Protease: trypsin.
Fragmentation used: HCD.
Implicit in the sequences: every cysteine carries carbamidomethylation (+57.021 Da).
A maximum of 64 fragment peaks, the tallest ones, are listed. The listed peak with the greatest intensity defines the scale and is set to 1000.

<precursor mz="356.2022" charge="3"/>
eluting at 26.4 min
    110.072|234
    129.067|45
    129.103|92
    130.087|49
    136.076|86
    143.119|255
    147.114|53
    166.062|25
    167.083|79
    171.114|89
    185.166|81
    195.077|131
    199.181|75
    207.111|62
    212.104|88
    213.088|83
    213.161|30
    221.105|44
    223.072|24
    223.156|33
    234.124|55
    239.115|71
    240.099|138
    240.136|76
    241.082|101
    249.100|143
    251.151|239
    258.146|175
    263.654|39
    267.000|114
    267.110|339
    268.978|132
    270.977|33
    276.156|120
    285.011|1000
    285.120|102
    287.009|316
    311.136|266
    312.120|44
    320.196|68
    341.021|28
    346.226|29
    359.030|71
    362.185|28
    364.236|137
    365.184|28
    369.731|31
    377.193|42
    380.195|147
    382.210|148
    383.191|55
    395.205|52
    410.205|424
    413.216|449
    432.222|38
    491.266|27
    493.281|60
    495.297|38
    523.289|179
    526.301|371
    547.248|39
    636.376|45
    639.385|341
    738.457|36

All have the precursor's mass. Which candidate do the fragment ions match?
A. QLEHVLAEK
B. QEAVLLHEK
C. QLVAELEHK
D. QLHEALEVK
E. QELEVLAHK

B: QEAVLLHEK.

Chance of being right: 99%
Identified fragments:
y3 413.216
b4-H2O 410.205
y4 526.301
y5 639.385
int. HE 267.110
b3-H2O 311.136
int. AV-CO 143.119
int. LH 251.151
immonium H 110.072
b5-H2O 523.289
y2-H2O 258.146
int. LHE 380.195
int. HE-H2O 249.100
b2-H2O 240.099
int. LLH 364.236
y2 276.156
b2-NH3 241.082
y1-H2O 129.103
int. AV 171.114
int. VL-CO 185.166
int. HE-CO 239.115
y5++ 320.196
y3++ 207.111
int. LLHE 493.281
y1 147.114
y3-H2O 395.205
y1-NH3 130.087
b6-H2O 636.376
b3-NH3 312.120
y4++ 263.654
y6 738.457
int. LH-CO 223.156
y6++ 369.731
int. VL 213.161
int. LHE-H2O 362.185